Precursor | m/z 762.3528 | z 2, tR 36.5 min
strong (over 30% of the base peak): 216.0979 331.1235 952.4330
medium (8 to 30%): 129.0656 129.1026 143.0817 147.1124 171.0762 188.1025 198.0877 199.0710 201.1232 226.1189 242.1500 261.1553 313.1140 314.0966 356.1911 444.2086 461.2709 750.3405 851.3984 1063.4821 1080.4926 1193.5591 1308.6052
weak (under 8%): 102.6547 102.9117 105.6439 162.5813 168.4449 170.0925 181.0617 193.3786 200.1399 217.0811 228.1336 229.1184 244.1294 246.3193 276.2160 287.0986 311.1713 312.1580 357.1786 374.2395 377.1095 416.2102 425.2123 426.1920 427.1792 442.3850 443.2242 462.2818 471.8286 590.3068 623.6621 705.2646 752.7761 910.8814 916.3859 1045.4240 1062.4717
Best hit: NTDLQTTC(+57.02)ESLNK (near certain, 99%)
Modifications: carbamidomethylation on C8
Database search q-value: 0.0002
Source protein: Protein CIP2A (Cip2a, Q8BWY9)
Location: 747-759
Organism: Mus musculus
Observed mass: 1522.691 Da
Residues whose order the peaks leave open: N1-T2
Fragment annotation: y1-H2O 129.1026 | y1 147.1124 | a2 188.1025 | b2-H2O 198.0877 | b2-NH3 199.0710 | LN-CO internal 200.1399 | SL internal 201.1232 | b2 216.0979 | TD internal 217.0811 | LN internal 228.1336 | DL internal 229.1184 | LQ internal 242.1500 | y2-NH3 244.1294 | y2 261.1553 | b3-H2O 313.1140 | b3-NH3 314.0966 | b3 331.1235 | DLQ internal 357.1786 | y3 374.2395 | C(+57.02)ES internal 377.1095 | a4 416.2102 | y7(2+) 426.1920 | b4-NH3 427.1792 | b4 444.2086 | y4 461.2709 | y5 590.3068 | y6 750.3405 | y7 851.3984 | b8-H2O 916.3859 | y8 952.4330 | b9-H2O 1045.4240 | y9-H2O 1062.4717 | y9-NH3 1063.4821 | y9 1080.4926 | y11 1308.6052

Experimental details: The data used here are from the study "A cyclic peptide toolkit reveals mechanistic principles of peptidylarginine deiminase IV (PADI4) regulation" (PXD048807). The origin of the sample is Mus musculus. Conditions of this sample: strain: E14 mouse embryonic stem cells; material: cell lysate; genotype: stable expression of human PADI4; extract: cyclic peptide pull-down. Digestion protease: trypsin. MS/MS on Q Exactive, fragmentation by HCD.